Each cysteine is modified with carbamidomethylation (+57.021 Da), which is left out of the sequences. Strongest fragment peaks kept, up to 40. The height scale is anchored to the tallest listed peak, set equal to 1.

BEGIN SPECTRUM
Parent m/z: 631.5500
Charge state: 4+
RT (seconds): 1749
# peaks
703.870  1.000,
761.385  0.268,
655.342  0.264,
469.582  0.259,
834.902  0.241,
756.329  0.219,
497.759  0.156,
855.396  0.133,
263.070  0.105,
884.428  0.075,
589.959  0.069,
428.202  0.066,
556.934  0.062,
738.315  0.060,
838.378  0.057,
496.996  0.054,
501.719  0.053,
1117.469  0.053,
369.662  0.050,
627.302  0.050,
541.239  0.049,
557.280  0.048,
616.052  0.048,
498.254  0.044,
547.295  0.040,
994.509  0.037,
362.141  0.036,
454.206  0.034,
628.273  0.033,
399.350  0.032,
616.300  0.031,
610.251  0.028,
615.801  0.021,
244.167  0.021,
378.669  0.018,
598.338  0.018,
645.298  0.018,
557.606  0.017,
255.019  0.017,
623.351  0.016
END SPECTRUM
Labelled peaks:
* 244.17 = y2
* 263.07 = internal M(+15.99)D
* 362.14 = internal VM(+15.99)D
* 454.21 = b4
* 469.58 = y13^3
* 541.24 = b5
* 556.93 = y15^3
* 589.96 = y16^3
* 627.30 = parent-NH3^4
* 628.27 = b6
* 655.34 = y12^2
* 703.87 = y13^2
* 738.32 = b7-H2O
* 756.33 = b7
* 761.39 = y14^2
* 834.90 = y15^2
* 838.38 = b8-NH3
* 855.40 = b8
* 1117.47 = b10
Top candidate: NPNQSSQVM(+15.99)DPPTARPTEPESPK
How sure: 85%
Could also be: none close
Mods: oxidation on M9; Taxon: Homo sapiens; Precursor neutral mass: 2522.171 Da

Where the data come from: The biological source of the sample is Homo sapiens. Enzymatic digestion was performed using trypsin. Fragmentation: HCD.